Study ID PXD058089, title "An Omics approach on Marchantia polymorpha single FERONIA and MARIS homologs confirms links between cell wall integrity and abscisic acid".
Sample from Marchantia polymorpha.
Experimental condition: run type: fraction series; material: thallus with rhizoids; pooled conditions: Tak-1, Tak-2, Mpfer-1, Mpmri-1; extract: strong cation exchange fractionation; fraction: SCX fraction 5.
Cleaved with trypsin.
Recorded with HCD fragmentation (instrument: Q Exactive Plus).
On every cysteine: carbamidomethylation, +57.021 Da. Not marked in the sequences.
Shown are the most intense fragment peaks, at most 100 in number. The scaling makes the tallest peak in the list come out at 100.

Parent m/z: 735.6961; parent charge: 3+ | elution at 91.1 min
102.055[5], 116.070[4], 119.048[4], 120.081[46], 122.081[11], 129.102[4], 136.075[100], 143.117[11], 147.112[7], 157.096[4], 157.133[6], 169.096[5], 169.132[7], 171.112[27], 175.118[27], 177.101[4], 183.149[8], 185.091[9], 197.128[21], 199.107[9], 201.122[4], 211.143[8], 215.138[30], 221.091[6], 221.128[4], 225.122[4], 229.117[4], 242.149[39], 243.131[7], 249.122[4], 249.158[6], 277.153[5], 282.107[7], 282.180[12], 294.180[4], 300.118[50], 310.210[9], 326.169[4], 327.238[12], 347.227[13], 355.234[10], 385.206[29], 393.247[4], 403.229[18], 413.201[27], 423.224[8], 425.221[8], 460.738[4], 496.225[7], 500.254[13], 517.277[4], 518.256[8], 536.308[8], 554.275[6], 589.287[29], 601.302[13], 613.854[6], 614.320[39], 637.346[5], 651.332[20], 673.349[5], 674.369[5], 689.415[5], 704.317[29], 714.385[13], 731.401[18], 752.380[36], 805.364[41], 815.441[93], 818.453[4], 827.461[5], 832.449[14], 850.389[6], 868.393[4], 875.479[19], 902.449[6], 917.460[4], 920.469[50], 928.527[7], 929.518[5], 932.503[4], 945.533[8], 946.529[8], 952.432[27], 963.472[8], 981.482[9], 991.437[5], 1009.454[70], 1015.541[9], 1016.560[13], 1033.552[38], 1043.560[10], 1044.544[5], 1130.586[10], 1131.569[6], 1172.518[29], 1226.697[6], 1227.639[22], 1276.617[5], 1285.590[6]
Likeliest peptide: TPPVELDPALYGFTDADLDR (confident, 99%)
PTMs: none | Elemental formula: C99H149N23O34 | Calculated mass: 2204.0637 Da | Bond coverage: 12 of 19 | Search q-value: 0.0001 | Protein match: 2-oxoglutarate dehydrogenase, mitochondrial (AXG93_4188s1010, A0A176WDE6) | Measured neutral mass: 2204.066 Da
Fragment assignments: 175.118 (y1 +R), 403.229 (y3 +LD), 518.256 (y4 +D), 589.287 (y5 +A), 704.317 (y6 +D), 805.364 (y7 +T), 952.432 (y8 +F), 1009.454 (y9 +G), 1172.518 (y10 +Y), 1285.590 (y11 +L), 199.107 (b2 +TP), 752.380 (b7), 920.469 (b9 +PA), 1033.552 (b10 +L), 991.437 (y9-H2O), 496.225 (y9-H2O 2+), 902.449 (b9-H2O), 1015.541 (b10-H2O), 171.112 (a2), 169.096 (internal PA), 169.132 (internal PV-CO), 197.128 (internal PV), 201.122 (internal VE-CO), 215.138 (internal EL-CO), 221.091 (internal YG), 221.128 (internal FT-CO), 225.122 (internal EL-H2O), 229.117 (internal VE), 243.131 (internal EL), 249.122 (internal FT), 249.158 (internal LY-CO), 277.153 (internal LY), 282.180 (internal PAL), 294.180 (internal PPV), 326.169 (internal PVE), 423.224 (internal PPVE), 536.308 (internal PPVEL), 554.275 (internal PVELD), 651.332 (internal PPVELD), 102.055 (immonium E), 120.081 (immonium F), 136.075 (immonium Y)